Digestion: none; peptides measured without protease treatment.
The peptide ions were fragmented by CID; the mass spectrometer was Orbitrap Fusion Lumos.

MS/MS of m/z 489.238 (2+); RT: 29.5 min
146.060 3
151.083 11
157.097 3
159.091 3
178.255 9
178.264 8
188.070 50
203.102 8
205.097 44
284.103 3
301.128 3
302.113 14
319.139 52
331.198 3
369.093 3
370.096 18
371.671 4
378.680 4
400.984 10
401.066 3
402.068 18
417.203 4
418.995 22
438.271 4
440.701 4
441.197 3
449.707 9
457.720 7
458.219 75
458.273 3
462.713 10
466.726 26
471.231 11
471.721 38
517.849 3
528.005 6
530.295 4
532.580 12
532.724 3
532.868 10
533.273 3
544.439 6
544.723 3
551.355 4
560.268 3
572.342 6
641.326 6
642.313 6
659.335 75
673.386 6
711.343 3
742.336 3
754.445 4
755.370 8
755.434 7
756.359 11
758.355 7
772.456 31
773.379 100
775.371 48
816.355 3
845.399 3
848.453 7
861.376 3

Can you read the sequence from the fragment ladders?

The 2+ precursor at m/z 489.238 corresponds to a neutral mass of 976.461 Da.

y series, read from the C-terminus, beginning at water plus a proton (19.018):
y1 205.097: +186.079 = W
y2 319.139: +114.042 = N
y? 775.371: +456.232 = unidentified residues
From the final y ion to the full peptide (MH+): 202.10 = possibly T + T

With a proton (1.007) as the starting point, the b ladder from the N-terminus reads:
b2 203.102: +202.095 = a gap that could be A + M, or C + V, or T + T
b3 331.198: +128.096 = K
b5 560.268: +229.070 = a gap that could be D + N
b6 659.335: +99.067 = V
b7 773.379: +114.044 = N
Gap from the last b ion to MH+ - H2O: 186.08 = W

Sequence with mass gaps: [202.095]K[229.070]VNW.

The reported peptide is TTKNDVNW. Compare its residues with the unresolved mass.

TT weighs 202.095, for the gap of 202.095.
ND weighs 229.070, for the gap of 229.070.
Its calculated mass is 976.461 Da, and the precursor gives 976.461.

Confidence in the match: 0.99
Labelled peaks:
773.38,b7+
659.34,b6+
319.14,y2+
775.37,y6+
205.10,y1+
302.11,y2-NH3+
756.36,b7-NH3+
203.10,b2+
755.37,b7-H2O+
642.31,b6-NH3+
641.33,b6-H2O+
378.68,b7-NH3++
560.27,b5+
159.09,W immonium
331.20,b3+
301.13,y2-H2O+